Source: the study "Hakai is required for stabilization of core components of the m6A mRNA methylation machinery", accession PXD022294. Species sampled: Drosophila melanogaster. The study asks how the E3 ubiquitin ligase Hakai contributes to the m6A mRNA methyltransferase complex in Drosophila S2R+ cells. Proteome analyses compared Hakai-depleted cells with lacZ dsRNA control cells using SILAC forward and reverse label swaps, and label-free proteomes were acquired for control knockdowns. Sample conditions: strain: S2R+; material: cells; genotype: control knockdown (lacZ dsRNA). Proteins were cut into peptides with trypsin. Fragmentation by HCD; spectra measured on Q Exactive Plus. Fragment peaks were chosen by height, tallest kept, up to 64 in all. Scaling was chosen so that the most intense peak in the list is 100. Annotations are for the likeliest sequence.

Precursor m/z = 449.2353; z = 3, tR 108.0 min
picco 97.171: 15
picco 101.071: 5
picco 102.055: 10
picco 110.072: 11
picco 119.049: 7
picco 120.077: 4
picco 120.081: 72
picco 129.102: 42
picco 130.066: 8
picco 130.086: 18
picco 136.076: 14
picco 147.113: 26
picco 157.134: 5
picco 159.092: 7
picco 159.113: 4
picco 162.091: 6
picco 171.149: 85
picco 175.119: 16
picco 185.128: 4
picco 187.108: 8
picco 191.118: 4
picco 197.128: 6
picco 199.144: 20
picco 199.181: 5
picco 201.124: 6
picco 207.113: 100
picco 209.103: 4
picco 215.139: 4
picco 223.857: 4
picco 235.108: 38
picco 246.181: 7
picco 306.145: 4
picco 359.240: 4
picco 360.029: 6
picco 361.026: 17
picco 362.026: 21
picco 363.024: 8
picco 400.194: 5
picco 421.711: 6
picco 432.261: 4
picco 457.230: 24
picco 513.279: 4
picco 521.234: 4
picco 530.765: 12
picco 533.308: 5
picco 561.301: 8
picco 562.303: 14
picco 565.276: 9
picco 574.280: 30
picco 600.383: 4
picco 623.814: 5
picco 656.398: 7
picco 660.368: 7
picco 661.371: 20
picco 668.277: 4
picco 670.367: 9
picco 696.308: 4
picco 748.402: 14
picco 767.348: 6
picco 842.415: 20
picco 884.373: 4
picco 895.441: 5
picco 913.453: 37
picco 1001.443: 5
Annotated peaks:
y1 +K: 147.11
y2 +V: 246.18
y3 +W: 432.26
y4 +T: 533.31
y5 +H: 670.37
y7 +GD: 842.42
y7++: 421.71
y8 +A: 913.45
y8++: 457.23
y9++ +F: 530.77
y10++ +S: 574.28
y11++ +V: 623.81
b2 +VV: 199.14
b6: 561.30
y1-H2O: 129.10
y1-NH3: 130.09
y8-H2O: 895.44
y10-H2O++: 565.28
a2: 171.15
int. VS-CO: 159.11
int. VS: 187.11
int. SF-CO: 207.11
int. SF: 235.11
int. SFA: 306.15
H immonium: 110.07
F immonium: 120.08
W immonium: 159.09
Interpretation: VVSFAGDHTWVK (near certain)
Chemical formula: C63H92N16O17; Calculated mass: 1344.6826 Da; Share of listed intensity explained: 68%; Backbone bonds with an ion: 11 of 11; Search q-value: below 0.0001; From protein: FI19823p1 (PIG-G, A1Z705)